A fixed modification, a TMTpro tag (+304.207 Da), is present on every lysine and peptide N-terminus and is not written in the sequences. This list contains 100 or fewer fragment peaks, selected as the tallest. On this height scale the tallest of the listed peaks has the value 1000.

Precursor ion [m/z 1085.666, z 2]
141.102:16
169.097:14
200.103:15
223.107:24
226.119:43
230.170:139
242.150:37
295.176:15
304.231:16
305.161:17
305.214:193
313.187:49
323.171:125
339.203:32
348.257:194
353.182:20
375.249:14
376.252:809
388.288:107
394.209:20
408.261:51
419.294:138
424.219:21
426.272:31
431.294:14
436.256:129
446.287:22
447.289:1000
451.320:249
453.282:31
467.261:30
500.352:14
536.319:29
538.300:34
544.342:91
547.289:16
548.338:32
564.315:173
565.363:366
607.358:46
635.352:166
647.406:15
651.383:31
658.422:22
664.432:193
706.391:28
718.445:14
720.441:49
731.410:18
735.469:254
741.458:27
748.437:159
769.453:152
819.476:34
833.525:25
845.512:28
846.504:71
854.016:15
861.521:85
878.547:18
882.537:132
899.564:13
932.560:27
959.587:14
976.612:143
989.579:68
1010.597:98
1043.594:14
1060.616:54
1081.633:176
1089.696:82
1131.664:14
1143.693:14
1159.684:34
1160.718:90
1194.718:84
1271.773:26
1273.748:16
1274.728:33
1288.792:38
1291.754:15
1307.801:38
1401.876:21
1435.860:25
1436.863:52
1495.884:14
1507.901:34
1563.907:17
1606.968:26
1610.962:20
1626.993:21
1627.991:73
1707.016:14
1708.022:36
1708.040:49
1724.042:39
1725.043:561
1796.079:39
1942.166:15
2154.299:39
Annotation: 451.320 [y1], 565.363 [y2], 664.432 [y3], 735.469 [y4], 976.612 [y6], 1089.696 [y7], 1288.792 [y9], 1401.876 [y10], 1626.993 [y12], 1724.042 [y13], 376.252 [b1], 447.289 [b2], 544.342 [b3], 769.453 [b5], 882.537 [b6], 1010.597 [b7], 1081.633 [b8], 1194.718 [b9], 1307.801 [b10], 1435.860 [b11], 548.338 [y2-NH3], 647.406 [y3-NH3], 718.445 [y4-NH3], 846.504 [y5-NH3], 959.587 [y6-NH3], 1271.773 [y9-NH3], 1707.016 [y13-NH3], 854.016 [y13-NH3^2+], 348.257 [a1], 419.294 [a2], 741.458 [a5], 141.102 [AP-CO internal], 169.097 [AP internal], 200.103 [QA internal], 226.119 [PQ internal], 242.150 [QL internal], 313.187 [LQA internal], 323.171 [PPQ internal], 339.203 [PQL internal], 394.209 [APPQ internal], 426.272 [LQAL internal], 436.256 [PPQL internal], 467.261 [PQLQ internal], 538.300 [PQLQA internal], 564.315 [PPQLQ internal], 635.352 [PPQLQA internal], 651.383 [PQLQAL internal], 305.214 [cleaved tag]
Possible peptides:
1. AAPPQLQALLQAVNK, probability 99%
Molecular formula: C86[13C]14H170N22[15N]4O26
Theoretical neutral mass: 2169.3131 Da
Matched intensity: 70%
Backbone bonds with an ion: 13 of 14
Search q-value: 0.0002
Protein's organism: Mus musculus
Measured neutral mass: 2169.317 Da

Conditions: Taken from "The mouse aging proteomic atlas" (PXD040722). Organism: Mus musculus. Experimental condition: strain: C57BL/6J; genotype: wild type; mixed in run: ages 6, 15, 24 and 30 months. Proteolytic enzyme: trypsin. Acquisition was done on Orbitrap Fusion Lumos.